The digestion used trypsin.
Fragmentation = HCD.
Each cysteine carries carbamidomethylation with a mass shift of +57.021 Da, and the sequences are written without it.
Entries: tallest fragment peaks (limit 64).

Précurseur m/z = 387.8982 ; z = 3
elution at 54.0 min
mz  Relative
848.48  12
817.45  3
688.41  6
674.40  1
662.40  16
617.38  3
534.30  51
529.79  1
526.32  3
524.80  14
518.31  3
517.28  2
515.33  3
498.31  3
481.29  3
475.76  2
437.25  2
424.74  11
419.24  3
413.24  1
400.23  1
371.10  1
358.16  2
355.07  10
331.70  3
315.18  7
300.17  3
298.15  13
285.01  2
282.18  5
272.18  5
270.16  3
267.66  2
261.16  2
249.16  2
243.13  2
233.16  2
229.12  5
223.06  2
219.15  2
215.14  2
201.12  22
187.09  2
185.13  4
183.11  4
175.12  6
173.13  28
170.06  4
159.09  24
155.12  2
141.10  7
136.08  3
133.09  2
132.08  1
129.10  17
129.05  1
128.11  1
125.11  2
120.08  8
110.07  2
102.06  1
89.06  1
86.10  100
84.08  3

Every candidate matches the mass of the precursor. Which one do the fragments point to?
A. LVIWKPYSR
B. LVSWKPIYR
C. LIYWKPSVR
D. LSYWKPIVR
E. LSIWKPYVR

The answer is LSIWKPYVR, option E. b and y ions matched to peaks: 2 for A, 2 for B, 2 for C, 4 for D and 11 for E.

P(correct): 99%
Ion assignments: K-NH3 immonium = 84.08, L/I immonium = 86.10, Y immonium = 136.08, W immonium = 159.09, a2 = 173.13, y1 = 175.12, b2-H2O = 183.11, b2 = 201.12, y4^2+ = 267.66, internal-IW-CO = 272.18, internal-IW = 300.17, internal-WK = 315.18, y5^2+ = 331.70, y3-H2O = 419.24, y6^2+ = 424.74, y3 = 437.25, y7^2+ = 481.29, y4-NH3 = 517.28, y8^2+ = 524.80, y4 = 534.30, y5 = 662.40, y6 = 848.48